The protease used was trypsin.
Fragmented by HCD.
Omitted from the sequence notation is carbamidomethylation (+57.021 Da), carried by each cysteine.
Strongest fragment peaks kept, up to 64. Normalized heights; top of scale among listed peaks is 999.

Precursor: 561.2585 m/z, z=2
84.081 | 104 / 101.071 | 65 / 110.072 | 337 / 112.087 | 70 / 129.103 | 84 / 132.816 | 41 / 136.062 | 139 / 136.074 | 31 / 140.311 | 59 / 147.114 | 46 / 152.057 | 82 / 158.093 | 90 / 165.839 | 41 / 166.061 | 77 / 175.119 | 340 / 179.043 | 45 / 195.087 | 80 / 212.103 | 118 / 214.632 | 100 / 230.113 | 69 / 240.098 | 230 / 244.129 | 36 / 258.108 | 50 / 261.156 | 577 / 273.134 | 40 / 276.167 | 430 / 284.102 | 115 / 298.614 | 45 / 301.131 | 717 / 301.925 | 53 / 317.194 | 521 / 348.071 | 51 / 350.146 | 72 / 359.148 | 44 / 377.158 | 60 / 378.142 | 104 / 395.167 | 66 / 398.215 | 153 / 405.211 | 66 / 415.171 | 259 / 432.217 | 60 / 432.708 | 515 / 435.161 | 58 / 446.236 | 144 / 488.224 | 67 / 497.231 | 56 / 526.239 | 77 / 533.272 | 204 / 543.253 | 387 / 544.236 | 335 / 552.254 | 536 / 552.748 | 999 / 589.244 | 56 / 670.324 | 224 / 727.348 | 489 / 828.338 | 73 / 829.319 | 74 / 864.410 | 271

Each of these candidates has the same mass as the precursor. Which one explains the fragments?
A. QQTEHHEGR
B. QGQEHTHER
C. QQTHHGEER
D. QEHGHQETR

(D)
Ion types: b and y; matched: 2 for A, 2 for B, 2 for C and 12 for D.

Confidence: 0.99
Fragment annotation: 175.119: y1, 276.167: y2, 405.211: y3, 533.272: y4, 670.324: y5, 727.348: y6, 864.410: y7, 432.708: y7^2+, 497.231: y8^2+, 258.108: b2, 395.167: b3, 589.244: b5, 158.093: y1-17, 488.224: y8-18^2+, 240.098: b2-18, 377.158: b3-18, 378.142: b3-17, 435.161: b4-17, 828.338: b7-18, 829.319: b7-17, 415.171: b7-17^2+, 101.071: a1, 230.113: a2, 552.254: prec-18^2+, 552.748: prec-17^2+, 195.087: HG internal, 110.072: immonium H, 112.087: immonium R-17